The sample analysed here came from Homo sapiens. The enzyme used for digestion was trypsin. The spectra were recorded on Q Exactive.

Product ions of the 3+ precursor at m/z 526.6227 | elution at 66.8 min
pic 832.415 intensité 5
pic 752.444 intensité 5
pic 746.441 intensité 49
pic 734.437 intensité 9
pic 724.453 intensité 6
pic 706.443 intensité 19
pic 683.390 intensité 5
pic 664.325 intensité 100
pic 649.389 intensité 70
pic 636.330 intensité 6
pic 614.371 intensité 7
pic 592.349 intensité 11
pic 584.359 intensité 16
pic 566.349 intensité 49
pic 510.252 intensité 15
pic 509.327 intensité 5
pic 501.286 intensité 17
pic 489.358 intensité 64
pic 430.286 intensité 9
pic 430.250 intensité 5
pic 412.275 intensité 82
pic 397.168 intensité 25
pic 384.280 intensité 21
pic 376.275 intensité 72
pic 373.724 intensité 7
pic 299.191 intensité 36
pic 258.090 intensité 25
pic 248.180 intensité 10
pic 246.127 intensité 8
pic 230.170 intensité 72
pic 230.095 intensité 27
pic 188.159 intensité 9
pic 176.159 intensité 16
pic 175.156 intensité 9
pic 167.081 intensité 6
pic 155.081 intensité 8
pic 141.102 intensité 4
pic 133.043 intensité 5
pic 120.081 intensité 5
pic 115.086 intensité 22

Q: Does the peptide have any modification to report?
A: Yes. The peptide carries the following: a TMT 6/10/11-plex tag on the N-terminus, phosphorylation on S1, carbamidomethylation on C8 and a TMT 6/10/11-plex tag on K10.

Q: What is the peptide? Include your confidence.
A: [TMT6plex]-S[Phospho]LPGPAPC[Carbamidomethyl]LK[TMT6plex]
Certainty: near certain, 99%

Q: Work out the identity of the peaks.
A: 133.043 [imm C(cam)], 155.081 [int. PG], 230.095 [int. PC[Carbamidomethyl]-CO], 230.170 [intact tag], 258.090 [int. PC[Carbamidomethyl]], 373.724 [y4 2+], 376.275 [y1], 397.168 [b1], 412.275 [b2-H3PO4], 489.358 [y2], 509.327 [b3-H3PO4], 510.252 [b2], 566.349 [b4-H3PO4], 636.330 [a4], 649.389 [y3], 664.325 [b4], 734.437 [b6-H3PO4], 746.441 [y4], 832.415 [b6]

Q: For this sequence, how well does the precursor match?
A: The mass error is +0.6 ppm, as the calculated m/z is 526.6224.

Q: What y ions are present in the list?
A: y1, y2, y3 and y4.

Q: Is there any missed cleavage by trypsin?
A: No, none.